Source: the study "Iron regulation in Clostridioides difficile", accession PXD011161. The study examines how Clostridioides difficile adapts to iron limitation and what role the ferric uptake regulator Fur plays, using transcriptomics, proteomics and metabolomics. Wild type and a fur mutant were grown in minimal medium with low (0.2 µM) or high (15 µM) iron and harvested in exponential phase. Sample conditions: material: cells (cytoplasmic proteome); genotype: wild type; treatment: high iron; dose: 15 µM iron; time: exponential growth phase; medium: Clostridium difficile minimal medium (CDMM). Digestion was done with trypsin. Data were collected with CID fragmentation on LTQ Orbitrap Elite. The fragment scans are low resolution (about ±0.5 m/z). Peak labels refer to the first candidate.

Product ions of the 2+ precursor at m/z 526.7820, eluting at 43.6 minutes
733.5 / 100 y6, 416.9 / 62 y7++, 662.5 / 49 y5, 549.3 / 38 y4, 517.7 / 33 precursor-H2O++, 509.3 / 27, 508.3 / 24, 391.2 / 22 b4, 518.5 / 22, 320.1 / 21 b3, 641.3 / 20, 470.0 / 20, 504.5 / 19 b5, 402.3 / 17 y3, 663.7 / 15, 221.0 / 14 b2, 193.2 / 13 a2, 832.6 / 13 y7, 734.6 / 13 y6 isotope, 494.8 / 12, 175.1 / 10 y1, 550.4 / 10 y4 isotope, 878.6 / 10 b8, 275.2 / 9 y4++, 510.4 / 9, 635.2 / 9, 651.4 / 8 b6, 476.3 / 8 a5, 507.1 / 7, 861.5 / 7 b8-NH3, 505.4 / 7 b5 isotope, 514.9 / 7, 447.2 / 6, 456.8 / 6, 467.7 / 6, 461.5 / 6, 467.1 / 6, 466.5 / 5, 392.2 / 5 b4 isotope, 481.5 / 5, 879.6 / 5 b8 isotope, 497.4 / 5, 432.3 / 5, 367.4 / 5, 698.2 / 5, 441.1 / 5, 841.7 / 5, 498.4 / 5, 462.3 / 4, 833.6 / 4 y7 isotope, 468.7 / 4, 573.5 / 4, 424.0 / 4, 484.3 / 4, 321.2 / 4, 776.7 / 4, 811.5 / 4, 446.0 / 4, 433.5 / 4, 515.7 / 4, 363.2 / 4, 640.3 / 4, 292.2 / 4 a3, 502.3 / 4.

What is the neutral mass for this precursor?
Result 1051.549 Da; calc: (m/z − 1.00728) × 2.

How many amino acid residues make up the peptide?
Number of residues: 9.

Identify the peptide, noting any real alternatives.
GYVALM[+15.9949]NIR
Probability: 99%